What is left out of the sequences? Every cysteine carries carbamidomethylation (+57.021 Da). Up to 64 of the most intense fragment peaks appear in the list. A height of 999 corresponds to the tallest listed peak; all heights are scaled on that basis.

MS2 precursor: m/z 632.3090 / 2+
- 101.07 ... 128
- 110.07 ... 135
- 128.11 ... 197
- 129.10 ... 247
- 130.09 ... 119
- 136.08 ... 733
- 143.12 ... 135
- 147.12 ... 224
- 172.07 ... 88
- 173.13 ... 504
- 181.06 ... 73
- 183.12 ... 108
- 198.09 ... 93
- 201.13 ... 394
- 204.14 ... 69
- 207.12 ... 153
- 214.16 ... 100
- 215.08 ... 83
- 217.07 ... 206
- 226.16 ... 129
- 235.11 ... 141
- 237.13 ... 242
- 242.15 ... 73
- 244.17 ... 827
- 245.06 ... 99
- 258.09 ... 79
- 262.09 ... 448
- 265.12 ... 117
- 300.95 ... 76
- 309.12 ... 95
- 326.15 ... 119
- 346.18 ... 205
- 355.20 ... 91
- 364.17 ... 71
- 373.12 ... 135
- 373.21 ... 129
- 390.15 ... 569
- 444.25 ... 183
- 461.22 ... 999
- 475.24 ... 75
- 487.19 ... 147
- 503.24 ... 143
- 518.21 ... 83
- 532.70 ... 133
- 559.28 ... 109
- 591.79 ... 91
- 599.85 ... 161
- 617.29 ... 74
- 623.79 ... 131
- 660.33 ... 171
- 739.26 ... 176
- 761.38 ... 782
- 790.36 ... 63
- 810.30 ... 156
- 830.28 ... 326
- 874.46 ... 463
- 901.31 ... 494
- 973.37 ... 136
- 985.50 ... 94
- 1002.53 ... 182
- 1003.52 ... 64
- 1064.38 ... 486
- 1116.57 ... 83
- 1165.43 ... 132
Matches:
  M[Oxidation]NQITTDAEPK, 0.99
Modified residues: oxidation on M1 | Chemical formula: C51H86N14O21S | Precursor error: +17.5 ppm | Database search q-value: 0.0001 | Taxon: Carnobacterium divergens | Stretches of unproven order: none
Labelled peaks:
147.12 y1 +K
244.17 y2 +P
373.21 y3 +E
444.25 y4 +A
559.28 y5 +D
660.33 y6 +T
761.38 y7 +T
874.46 y8 +I
1002.53 y9 +Q
1116.57 y10 +N
262.09 b2 +M[Oxidation]N
390.15 b3 +Q
503.24 b4 +I
129.10 y1-H2O
130.09 y1-NH3
226.16 y2-H2O
355.20 y3-H2O
985.50 y9-NH3
198.09 b2-CH4SO
245.06 b2-NH3
326.15 b3-CH4SO
373.12 b3-NH3
475.24 a4
623.79 prec-NH3(2+)
101.07 imm(Q)

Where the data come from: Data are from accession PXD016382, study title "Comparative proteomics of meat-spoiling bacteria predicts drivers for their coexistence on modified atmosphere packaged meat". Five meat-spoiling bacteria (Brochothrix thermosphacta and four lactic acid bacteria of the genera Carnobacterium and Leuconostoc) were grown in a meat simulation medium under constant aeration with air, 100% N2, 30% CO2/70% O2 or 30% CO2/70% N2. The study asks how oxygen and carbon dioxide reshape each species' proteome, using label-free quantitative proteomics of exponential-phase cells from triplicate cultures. Sample conditions: material: bacterial cells; medium: meat simulation medium; time: exponential growth phase. Proteolysis: trypsin. Fragment spectra were generated by HCD and measured on Q Exactive HF-X.